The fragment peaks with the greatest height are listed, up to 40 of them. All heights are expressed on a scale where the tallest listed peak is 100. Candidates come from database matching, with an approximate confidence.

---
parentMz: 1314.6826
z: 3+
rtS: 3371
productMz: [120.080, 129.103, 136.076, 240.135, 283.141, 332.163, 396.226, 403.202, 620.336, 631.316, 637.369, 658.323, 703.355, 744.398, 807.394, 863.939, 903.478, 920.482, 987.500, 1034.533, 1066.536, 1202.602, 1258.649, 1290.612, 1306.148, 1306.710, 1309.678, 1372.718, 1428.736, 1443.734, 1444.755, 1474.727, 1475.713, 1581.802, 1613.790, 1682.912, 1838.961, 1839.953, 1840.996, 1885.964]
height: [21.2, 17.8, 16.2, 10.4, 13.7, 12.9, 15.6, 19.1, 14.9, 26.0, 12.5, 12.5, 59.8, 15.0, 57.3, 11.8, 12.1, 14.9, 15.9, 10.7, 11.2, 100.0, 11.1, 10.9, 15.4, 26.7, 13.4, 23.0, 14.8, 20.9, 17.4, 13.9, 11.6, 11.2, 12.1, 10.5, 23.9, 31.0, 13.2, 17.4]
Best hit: IGDSALDHLQTYLADIYTIPANLAGLPAMSIPC[Propionamide]GTVR [less likely]
Matched peaks:
136.08,immonium Y
283.14,PAN internal
332.16,MSI internal
396.23,IPAN internal
403.20,AMSI internal
703.36,y6
807.39,b15^2+
863.94,b16^2+
903.48,y8
1034.53,y9
1202.60,y11
1372.72,y13
1443.73,y14
1613.79,b15
1838.96,y18
1839.95,y18 M+1

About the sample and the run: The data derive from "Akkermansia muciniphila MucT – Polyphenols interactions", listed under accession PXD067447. The sample originates from Akkermansia muciniphila ATCC BAA-835. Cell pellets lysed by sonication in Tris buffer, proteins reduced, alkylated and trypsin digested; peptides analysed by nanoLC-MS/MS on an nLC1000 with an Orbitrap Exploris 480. Sample conditions: strain: MucT (ATCC BAA-835); material: cells; medium: basal medium; treatment: vehicle control; time: 21 h. Protease used: trypsin. Instrument: Orbitrap Exploris 480 (fragmentation by HCD).